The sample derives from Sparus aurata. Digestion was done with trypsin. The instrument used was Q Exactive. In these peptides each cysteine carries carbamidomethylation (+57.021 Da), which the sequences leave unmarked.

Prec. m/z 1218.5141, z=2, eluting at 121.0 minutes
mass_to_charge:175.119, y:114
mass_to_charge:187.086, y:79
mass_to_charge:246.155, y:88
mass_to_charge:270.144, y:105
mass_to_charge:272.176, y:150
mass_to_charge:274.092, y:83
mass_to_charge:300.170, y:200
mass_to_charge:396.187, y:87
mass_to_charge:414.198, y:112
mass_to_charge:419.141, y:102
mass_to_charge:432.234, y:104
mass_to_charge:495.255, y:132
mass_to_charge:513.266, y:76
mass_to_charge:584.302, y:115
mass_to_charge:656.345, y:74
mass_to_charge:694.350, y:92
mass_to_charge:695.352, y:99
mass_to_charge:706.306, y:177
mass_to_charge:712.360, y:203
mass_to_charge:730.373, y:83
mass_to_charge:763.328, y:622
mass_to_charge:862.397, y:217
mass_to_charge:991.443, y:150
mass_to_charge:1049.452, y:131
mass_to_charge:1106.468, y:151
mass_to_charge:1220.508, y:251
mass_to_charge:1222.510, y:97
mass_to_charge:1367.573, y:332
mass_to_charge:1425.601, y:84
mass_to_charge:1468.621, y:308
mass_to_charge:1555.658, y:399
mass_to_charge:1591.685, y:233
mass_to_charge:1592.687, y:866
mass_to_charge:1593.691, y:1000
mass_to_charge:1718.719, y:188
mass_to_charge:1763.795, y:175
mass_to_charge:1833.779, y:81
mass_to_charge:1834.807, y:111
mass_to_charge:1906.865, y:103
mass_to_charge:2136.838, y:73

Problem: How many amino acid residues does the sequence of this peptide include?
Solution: 21 residues.

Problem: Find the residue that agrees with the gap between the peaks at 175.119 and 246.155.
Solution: The two peaks differ by 71.036; this matches alanine (A), residue mass 71.037.

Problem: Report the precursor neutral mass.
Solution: 2435.014 Da = 2 × (m/z − 1.00728).

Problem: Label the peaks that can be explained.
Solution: 175.12 [y1], 246.16 [y2], 432.23 [y3], 706.31 [y6], 763.33 [y7], 862.40 [y8], 991.44 [y9], 1106.47 [y10], 1220.51 [y11], 1367.57 [y12], 1468.62 [y13], 1555.66 [y14], 1718.72 [y15], 2136.84 [y19], 300.17 [b2], 272.18 [a2], 419.14 [int. SSED]

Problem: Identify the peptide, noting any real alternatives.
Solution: LWSSEDYSTFNDEVGGGCWAR
Posterior probability: 0.99